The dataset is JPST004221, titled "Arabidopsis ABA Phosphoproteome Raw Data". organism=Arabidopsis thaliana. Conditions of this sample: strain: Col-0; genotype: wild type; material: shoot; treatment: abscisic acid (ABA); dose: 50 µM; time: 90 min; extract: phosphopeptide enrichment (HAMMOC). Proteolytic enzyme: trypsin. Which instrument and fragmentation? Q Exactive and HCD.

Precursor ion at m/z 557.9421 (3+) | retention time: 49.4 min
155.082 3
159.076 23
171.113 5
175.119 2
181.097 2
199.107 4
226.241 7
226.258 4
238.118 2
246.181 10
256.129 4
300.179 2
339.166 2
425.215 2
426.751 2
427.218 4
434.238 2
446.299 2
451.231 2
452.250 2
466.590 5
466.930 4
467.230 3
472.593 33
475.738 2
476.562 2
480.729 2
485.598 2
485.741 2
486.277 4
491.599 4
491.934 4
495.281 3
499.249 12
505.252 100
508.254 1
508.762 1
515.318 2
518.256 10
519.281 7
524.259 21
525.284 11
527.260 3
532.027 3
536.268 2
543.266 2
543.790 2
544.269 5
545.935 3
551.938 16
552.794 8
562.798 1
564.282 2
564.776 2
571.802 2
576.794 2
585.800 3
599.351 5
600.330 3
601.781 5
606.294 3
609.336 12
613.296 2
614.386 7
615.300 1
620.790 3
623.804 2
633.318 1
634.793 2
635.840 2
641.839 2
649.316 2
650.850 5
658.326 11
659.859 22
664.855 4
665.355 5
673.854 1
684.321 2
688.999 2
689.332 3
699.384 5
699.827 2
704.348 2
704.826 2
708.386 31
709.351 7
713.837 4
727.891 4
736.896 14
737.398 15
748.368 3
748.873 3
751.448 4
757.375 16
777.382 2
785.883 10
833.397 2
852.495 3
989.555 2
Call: TGPTLDHTHVS(+79.97)TVVK (98%)
Molecular formula: C69H115N20O26P | Precursor mass error: +0.9 ppm | Matched intensity: 66% | Measured neutral mass: 1670.804 Da | Order taken from the database: T12-V13, V14-K15
Identified fragments:
155.082 internal-GP
159.076 b2
171.113 internal-PT-CO
181.097 internal-PT-H2O
199.107 internal-PT
238.118 b3-H2O
246.181 y2
256.129 b3
339.166 b4-H2O
425.215 y7 2+
426.751 y8-H3PO4 2+
427.218 internal-PTLD
446.299 y4
452.250 b5-H2O
467.230 y8-NH3 2+
475.738 y8 2+
480.729 b9 2+
495.281 y9-H3PO4 2+
505.252 y13 3+
515.318 y5-H3PO4
524.259 y14 3+
525.284 p-H3PO4 3+
544.269 y9 2+
551.938 p-H2O 3+
552.794 y10-H3PO4 2+
564.776 b11-H3PO4 2+
601.781 y10 2+
609.336 y11-H3PO4 2+
613.296 y5
614.386 y6-H3PO4
615.300 b12-H3PO4 2+
649.316 y11-H2O 2+
658.326 y11 2+
659.859 y12-H3PO4 2+
708.386 y13-H3PO4 2+
736.896 y14-H3PO4 2+
737.398 y14-H3PO4 2+ M+1
748.368 y13-H2O 2+
748.873 y13-H2O 2+ M+1
751.448 y7-H3PO4
757.375 y13 2+
785.883 y14 2+
852.495 y8-H3PO4
989.555 y9-H3PO4